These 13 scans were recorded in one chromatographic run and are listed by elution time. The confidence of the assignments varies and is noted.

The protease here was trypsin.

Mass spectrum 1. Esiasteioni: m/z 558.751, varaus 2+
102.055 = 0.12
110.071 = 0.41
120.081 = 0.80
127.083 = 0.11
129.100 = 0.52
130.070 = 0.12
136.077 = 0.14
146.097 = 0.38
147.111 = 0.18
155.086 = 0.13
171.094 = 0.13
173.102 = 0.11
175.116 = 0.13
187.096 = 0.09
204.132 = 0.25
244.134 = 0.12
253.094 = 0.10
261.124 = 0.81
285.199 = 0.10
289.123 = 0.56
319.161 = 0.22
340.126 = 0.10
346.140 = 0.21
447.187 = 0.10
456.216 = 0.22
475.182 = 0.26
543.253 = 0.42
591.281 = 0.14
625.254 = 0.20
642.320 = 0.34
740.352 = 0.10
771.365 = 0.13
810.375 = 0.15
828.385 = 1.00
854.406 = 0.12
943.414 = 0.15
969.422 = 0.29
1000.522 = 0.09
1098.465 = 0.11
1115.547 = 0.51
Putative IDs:
#1 [Delta:H(2)C(2)]-FDGEVSHDGK - 85%
PTMs: an acetaldehyde adduct on the N-terminus
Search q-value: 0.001
Annotated peaks:
mz,ion
147.111,y1
204.132,y2
319.161,y3
456.216,y4
543.253,y5
642.320,y6
771.365,y7
828.385,y8
943.414,y9
346.140,b3
475.182,b4
810.375,y8-H2O
146.097,a1
261.124,a2
447.187,a4
253.094,int(HD)
340.126,int(SHD)
102.055,imm(E)
110.071,imm(H)
120.081,imm(F)

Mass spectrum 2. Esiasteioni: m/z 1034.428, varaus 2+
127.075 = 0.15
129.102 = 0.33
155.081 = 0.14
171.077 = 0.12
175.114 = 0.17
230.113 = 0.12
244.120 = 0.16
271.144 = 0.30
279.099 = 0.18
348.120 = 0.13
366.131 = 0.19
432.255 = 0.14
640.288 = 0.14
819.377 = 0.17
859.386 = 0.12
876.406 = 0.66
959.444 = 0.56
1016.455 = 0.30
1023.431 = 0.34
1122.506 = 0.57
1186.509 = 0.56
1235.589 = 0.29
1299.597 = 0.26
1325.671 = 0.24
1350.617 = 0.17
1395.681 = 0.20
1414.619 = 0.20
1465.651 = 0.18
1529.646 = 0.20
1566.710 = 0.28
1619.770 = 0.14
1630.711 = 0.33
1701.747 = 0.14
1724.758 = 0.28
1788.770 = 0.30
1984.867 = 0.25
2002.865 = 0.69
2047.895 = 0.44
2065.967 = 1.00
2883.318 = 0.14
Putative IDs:
#1 YDSATDDLYM[Oxidation]GEEEKER at M+1 - 99%
PTMs: oxidation on M10
Molecular formula: C85H127N21O37S
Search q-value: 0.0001
Annotated peaks:
mz,ion
432.255,y3
819.377,y6
876.406,y7
1023.431,y8
1186.509,y9
1299.597,y10
1414.619,y11
1529.646,y12
1630.711,y13
1701.747,y14
1788.770,y15
279.099,b2
366.131,b3
859.386,y7-NH3
959.444,y8-CH4SO
1122.506,y9-CH4SO
1235.589,y10-CH4SO
1350.617,y11-CH4SO
1465.651,y12-CH4SO
1724.758,y15-CH4SO
348.120,b3-H2O

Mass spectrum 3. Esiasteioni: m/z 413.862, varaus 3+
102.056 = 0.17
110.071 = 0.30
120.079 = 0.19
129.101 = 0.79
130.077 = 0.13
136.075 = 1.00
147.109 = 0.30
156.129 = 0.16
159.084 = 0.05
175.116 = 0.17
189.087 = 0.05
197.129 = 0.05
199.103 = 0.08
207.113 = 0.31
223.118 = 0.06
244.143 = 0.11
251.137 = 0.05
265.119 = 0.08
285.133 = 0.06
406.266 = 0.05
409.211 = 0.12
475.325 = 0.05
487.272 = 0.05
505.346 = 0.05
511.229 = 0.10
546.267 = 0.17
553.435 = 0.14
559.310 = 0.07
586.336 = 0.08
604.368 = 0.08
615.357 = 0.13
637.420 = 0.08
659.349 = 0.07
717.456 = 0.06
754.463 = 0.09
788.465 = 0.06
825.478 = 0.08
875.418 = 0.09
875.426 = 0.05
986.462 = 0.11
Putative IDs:
#1 AYESEIHFDK at M+1 - 90%
PTMs: none
Molecular formula: C56H79N13O19
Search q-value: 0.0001
Annotated peaks:
mz,ion
409.211,y3
546.267,y4
659.349,y5
875.426,y7
129.101,y1-H2O
265.119,y4-NH3++
986.462,y8-H2O
207.113,a2
285.133,int(HF)
102.056,imm(E)
110.071,imm(H)
120.079,imm(F)
136.075,imm(Y)

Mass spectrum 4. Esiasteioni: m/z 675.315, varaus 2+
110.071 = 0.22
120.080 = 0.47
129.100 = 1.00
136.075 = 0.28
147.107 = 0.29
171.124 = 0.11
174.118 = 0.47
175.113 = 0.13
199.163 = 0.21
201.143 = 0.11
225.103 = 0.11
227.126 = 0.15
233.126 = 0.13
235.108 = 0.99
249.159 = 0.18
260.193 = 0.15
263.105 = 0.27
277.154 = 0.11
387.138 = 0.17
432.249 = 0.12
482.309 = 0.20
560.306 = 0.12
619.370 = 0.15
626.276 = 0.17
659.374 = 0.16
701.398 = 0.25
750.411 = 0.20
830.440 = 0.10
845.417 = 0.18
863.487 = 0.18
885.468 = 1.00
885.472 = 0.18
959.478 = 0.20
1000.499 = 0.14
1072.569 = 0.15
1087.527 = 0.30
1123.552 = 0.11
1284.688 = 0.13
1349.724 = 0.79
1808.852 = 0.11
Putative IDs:
#1 N[Deamidated]FSDPEVQGDIK - 98%
PTMs: deamidation on N1
Molecular formula: C58H88N14O23
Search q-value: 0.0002
Annotated peaks:
mz,ion
260.193,y2
432.249,y4
560.306,y5
659.374,y6
885.468,y8
1000.499,y9
1087.527,y10
263.105,b2
235.108,a2
626.276,int(PEVQGD)
120.080,imm(F)

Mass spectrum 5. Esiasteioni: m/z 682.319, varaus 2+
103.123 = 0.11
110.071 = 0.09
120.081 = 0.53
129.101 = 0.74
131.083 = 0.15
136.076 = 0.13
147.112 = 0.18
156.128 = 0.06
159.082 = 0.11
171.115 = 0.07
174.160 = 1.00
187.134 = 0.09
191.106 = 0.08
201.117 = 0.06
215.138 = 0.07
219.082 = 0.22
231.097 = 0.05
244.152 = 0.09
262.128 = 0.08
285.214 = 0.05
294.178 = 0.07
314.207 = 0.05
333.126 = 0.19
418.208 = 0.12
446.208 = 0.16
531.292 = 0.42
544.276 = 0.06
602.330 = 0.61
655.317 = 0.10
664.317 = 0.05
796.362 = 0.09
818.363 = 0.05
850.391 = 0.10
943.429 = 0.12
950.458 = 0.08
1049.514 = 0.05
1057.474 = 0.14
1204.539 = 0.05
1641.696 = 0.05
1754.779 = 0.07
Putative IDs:
#1 SAFNFDHSYFK at M+1 - 90%
PTMs: none
Molecular formula: C65H83N15O18
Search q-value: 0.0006
Annotated peaks:
mz,ion
147.112,y1
294.178,y2
544.276,y4
796.362,y6
943.429,y7
1057.474,y8
1204.539,y9
129.101,y1-H2O
131.083,a2
110.071,imm(H)
120.081,imm(F)
136.076,imm(Y)

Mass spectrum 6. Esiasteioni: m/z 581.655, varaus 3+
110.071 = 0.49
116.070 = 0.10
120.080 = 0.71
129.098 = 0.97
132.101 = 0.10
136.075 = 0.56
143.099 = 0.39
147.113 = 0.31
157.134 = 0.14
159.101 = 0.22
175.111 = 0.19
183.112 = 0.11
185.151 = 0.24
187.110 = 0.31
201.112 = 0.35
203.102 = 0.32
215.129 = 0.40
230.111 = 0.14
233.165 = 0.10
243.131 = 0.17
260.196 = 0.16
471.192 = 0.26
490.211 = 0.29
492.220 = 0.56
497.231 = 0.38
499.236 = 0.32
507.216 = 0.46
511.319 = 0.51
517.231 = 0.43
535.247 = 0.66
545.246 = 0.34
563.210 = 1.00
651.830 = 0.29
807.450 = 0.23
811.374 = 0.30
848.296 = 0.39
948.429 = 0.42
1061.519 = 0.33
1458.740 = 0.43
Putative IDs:
#1 LGLGVAGILHSYDGELK at M+1 - 99%
PTMs: none
Molecular formula: C79H128N20O24
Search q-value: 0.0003
Annotated peaks:
mz,ion
147.113,y1
260.196,y2
811.374,y7
948.429,y8
1061.519,y9
651.830,y12++
1458.740,y14
511.319,b6
110.071,imm(H)
136.075,imm(Y)

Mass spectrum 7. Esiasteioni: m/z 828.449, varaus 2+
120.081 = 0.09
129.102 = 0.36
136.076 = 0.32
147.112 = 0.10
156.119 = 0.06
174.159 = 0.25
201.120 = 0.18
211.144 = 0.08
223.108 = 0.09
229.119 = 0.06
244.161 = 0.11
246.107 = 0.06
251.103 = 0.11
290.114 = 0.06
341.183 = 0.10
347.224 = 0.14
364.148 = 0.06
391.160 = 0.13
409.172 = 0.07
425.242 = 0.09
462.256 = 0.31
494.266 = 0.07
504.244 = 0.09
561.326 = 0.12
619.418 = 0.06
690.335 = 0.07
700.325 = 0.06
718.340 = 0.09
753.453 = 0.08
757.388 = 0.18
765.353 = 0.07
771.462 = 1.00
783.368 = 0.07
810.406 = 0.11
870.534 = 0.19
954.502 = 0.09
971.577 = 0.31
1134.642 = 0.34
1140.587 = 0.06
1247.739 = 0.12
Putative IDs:
#1 YSGTLYTVPLVN[Deamidated]SLK - 99%
PTMs: deamidation on N12
Molecular formula: C77H122N16O24
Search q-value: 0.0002
Annotated peaks:
mz,ion
147.112,y1
462.256,y4
561.326,y5
771.462,y7
870.534,y8
971.577,y9
1134.642,y10
251.103,b2
409.172,b4
129.102,y1-H2O
753.453,y7-H2O
290.114,b3-H2O
391.160,b4-H2O
504.244,b5-H2O
223.108,a2
211.144,int(PL)
246.107,int(SGT)
425.242,int(PLVN[Deamidated])
136.076,imm(Y)

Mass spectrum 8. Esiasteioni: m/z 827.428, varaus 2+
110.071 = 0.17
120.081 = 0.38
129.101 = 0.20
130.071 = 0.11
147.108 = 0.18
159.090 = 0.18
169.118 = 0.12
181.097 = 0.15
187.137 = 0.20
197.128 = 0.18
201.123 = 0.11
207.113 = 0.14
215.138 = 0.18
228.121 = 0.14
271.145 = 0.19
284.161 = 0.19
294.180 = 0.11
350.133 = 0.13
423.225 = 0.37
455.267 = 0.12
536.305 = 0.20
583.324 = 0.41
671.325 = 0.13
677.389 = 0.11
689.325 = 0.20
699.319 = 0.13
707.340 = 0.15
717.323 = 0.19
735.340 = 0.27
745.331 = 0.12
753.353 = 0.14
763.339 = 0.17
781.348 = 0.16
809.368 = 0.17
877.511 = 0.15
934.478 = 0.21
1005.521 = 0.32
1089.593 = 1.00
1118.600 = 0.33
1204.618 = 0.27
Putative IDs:
#1 LTSFDPDSLFNGIVK at M+1 - 90%
PTMs: none
Molecular formula: C76H117N17O24
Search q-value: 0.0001
Annotated peaks:
mz,ion
877.511,y8
1089.593,y10
1204.618,y11
215.138,b2
129.101,y1-H2O
197.128,b2-H2O
284.161,b3-H2O
350.133,int(SFD)
120.081,imm(F)

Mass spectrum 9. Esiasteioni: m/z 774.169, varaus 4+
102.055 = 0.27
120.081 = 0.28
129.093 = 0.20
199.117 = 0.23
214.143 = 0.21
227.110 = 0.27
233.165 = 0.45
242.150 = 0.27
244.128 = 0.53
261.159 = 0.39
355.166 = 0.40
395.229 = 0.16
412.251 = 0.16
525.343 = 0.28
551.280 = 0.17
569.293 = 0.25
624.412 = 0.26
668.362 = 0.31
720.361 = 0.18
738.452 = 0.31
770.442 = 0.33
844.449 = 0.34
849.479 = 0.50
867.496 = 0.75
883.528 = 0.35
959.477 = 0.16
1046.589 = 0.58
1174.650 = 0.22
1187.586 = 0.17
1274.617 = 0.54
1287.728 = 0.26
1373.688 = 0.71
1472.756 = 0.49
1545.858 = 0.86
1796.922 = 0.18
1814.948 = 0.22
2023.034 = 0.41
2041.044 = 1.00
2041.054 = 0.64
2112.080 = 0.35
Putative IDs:
#1 QIVALVNELAPEQTLVVSDLDYHLFHK at M+2 - 99%
PTMs: none
Molecular formula: C142H223N35O42
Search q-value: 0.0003
Annotated peaks:
mz,ion
844.449,y6
959.477,y7
1187.586,y9
1274.617,y10
1373.688,y11
1472.756,y12
1814.948,y15
2041.044,y17
2112.080,y18
242.150,b2
525.343,b5
624.412,b6
738.452,b7
867.496,b8
1796.922,y15-H2O
2023.034,y17-H2O
395.229,b4-NH3
849.479,b8-H2O
233.165,int(LF-CO)
261.159,int(LF)
569.293,int(PEQTL)
668.362,int(PEQTLV)
102.055,imm(E)
120.081,imm(F)

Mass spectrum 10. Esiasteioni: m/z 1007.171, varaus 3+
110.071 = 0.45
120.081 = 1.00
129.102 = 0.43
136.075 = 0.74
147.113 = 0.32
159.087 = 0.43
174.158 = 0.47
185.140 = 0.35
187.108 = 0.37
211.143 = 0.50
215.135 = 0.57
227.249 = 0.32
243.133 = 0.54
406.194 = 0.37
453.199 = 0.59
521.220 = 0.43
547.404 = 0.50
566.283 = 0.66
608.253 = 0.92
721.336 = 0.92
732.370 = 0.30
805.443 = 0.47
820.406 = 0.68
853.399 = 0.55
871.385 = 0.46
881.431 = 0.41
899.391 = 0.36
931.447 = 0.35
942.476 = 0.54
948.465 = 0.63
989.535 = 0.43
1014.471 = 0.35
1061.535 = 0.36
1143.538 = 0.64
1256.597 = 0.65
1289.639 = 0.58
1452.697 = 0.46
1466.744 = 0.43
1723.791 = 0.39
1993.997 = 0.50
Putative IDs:
#1 EIVFDSPPEEIPLVYNNLQVLSN[Deamidated]GDSK at M+2 - 45%
Annotated peaks:
mz,ion
147.113,y1
406.194,y4
521.220,y5
608.253,y6
721.336,y7
820.406,y8
948.465,y9
1061.535,y10
1289.639,y12
1452.697,y13
243.133,b2
1014.471,b9
1256.597,b11
1466.744,b13
129.102,y1-H2O
931.447,y9-NH3
211.143,int(IP)
453.199,int(PPEE)
566.283,int(PPEEI)
120.081,imm(F)
136.075,imm(Y)

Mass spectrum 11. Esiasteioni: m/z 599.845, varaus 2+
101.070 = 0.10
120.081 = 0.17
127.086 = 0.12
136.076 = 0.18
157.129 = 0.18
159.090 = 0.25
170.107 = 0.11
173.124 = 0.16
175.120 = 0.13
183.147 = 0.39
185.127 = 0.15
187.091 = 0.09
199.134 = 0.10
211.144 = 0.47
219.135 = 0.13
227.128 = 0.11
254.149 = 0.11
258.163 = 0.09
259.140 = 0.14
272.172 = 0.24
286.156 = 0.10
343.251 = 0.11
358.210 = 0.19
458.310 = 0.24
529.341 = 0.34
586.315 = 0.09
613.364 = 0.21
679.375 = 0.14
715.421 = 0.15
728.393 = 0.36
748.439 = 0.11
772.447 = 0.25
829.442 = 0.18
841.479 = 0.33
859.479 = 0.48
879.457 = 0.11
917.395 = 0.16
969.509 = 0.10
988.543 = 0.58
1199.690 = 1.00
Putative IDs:
#1 [Delta:H(2)C(2)]-LAFIDLVEPR - 80%
Annotated peaks:
mz,ion
175.120,y1
272.172,y2
613.364,y5
728.393,y6
841.479,y7
988.543,y8
211.144,b2
358.210,b3
586.315,b5
183.147,a2
120.081,imm(F)

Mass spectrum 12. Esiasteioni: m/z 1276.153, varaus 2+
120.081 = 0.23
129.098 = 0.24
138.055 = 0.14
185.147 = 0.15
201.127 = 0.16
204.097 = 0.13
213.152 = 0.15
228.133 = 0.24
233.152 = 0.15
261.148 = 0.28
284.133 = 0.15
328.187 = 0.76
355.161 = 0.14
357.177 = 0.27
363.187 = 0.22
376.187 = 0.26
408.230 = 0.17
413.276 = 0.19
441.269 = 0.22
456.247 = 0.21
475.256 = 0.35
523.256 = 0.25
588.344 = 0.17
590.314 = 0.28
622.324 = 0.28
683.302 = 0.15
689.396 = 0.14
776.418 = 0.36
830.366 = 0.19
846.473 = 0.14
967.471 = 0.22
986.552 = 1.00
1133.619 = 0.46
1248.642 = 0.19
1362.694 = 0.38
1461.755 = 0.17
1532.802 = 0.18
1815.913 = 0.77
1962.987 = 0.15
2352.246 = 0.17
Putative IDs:
#1 IVDIFFPADAVNDFPISVQVSEK at M+1 - 90%
PTMs: none
Molecular formula: C119H180N26O36
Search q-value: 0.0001
Annotated peaks:
mz,ion
363.187,y3
590.314,y5
776.418,y7
986.552,y9
1133.619,y10
1248.642,y11
1362.694,y12
1461.755,y13
1532.802,y14
1815.913,y17
1962.987,y18
328.187,b3
441.269,b4
588.344,b5
413.276,a4
228.133,int(VQ)
355.161,int(PADA)
357.177,int(ADAV)
376.187,int(DIF)
408.230,int(IFF)
475.256,int(VDIF)
523.256,int(DIFF)
120.081,imm(F)

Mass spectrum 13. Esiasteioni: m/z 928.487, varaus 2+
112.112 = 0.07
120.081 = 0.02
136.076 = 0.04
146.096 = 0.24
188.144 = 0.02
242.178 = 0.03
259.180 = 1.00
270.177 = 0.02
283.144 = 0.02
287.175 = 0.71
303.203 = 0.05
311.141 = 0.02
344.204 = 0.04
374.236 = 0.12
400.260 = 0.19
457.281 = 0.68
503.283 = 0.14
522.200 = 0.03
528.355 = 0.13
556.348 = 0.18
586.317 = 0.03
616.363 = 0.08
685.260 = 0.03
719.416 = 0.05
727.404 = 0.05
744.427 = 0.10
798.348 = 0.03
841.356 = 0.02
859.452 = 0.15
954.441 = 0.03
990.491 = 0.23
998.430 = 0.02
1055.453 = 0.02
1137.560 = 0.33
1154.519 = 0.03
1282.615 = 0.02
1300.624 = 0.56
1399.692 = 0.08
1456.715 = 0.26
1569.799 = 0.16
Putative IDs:
#1 [Delta:H(2)C(2)]-LFLGVYFMDQIEAGVK - 85%
PTMs: an acetaldehyde adduct on the N-terminus
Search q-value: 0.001
Annotated peaks:
mz,ion
303.203,y3
374.236,y4
503.283,y5
616.363,y6
744.427,y7
859.452,y8
990.491,y9
1137.560,y10
1300.624,y11
1399.692,y12
1456.715,y13
1569.799,y14
287.175,b2
400.260,b3
457.281,b4
556.348,b5
719.416,b6
727.404,y7-NH3
1282.615,y11-H2O
112.112,a1
259.180,a2
528.355,a5
283.144,int(YF-CO)
311.141,int(YF)
522.200,int(FMDQ)
120.081,imm(F)
136.076,imm(Y)